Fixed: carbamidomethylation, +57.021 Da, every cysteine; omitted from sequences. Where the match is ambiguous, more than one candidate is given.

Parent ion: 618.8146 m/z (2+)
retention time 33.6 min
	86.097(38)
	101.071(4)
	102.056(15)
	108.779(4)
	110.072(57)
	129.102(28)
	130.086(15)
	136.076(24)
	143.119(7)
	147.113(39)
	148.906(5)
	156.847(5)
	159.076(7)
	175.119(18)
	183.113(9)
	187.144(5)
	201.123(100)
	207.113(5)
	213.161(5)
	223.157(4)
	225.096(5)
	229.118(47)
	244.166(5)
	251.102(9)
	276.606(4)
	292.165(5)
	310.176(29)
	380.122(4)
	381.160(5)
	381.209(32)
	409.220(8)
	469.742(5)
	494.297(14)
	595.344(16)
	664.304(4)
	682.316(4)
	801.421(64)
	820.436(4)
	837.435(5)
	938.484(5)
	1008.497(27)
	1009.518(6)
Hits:
  VEGNNQTIAYK - 0.99
PTMs: none
Chemical formula: C53H85N15O19
Mass error: +0.0 ppm
Share of listed intensity explained: 63%
Bonds covered: 7 of 10
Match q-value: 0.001
Neutral mass: 1235.615 Da
Order not fixed by the main ion series: V1-E2, G3-N4, N5-Q6
Assignments:
imm. L/I 86.097
imm. Q 101.071
imm. E 102.056
y1-H2O 129.102
y1-NH3 130.086
imm. Y 136.076
y1 147.113
a2 201.123
b2 229.118
y2-H2O 292.165
y2 310.176
y3 381.209
y4 494.297
y5 595.344
y7 837.435
y9 1008.497

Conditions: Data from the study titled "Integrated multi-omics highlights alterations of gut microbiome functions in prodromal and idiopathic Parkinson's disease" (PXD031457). Sample conditions: organism: human gut metagenome; material: feces. Enzyme: trypsin. Measured on Q Exactive HF.